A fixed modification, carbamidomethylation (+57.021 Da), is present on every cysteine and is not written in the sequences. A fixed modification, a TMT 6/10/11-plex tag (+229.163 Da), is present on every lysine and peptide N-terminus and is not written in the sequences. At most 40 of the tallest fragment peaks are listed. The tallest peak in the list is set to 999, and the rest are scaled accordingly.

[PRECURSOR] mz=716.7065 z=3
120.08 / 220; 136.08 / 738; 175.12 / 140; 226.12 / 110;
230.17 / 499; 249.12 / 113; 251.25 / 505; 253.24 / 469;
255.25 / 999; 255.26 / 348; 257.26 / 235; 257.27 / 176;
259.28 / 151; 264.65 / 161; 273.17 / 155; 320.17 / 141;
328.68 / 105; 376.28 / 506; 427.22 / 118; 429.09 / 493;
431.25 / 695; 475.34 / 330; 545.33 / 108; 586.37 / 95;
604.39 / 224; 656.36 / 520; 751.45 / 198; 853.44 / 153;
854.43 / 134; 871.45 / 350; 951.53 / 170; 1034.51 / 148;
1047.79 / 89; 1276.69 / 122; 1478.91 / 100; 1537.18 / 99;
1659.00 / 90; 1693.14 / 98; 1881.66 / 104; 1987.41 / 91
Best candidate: SNPQQSYYAEFEVK
Match confidence: 99%
Modified residues: only the fixed ones; Theoretical neutral mass: 2147.0941 Da; Error: +1.7 ppm; Share of listed intensity explained: 49%; Bonds covered: 9 of 13; From protein: Complement C3-like (A0A3Q2EAS2); Order not shown by the fragments: S1-N2, P3-Q4, Q5-S6, A9-E10
Annotated peaks: 120.08 = F immonium; 136.08 = Y immonium; 226.12 = int(PQ); 230.17 = intact tag; 376.28 = y1; 431.25 = b2; 475.34 = y2; 586.37 = y3-H2O; 604.39 = y3; 656.36 = b4; 751.45 = y4; 853.44 = b6-H2O; 854.43 = b6-NH3; 871.45 = b6; 951.53 = y6; 1034.51 = b7

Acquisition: The biological source of the sample is Cyprinodon variegatus. Sample details: run type: fraction series; material: liver; sex: male; TMT mix: 5 ethinyl estradiol 100 ng/L pools and 5 solvent control (DMSO) pools; time: 7 days exposure. Proteins were proteolysed with trypsin. Tandem mass spectra were obtained on LTQ Orbitrap Elite.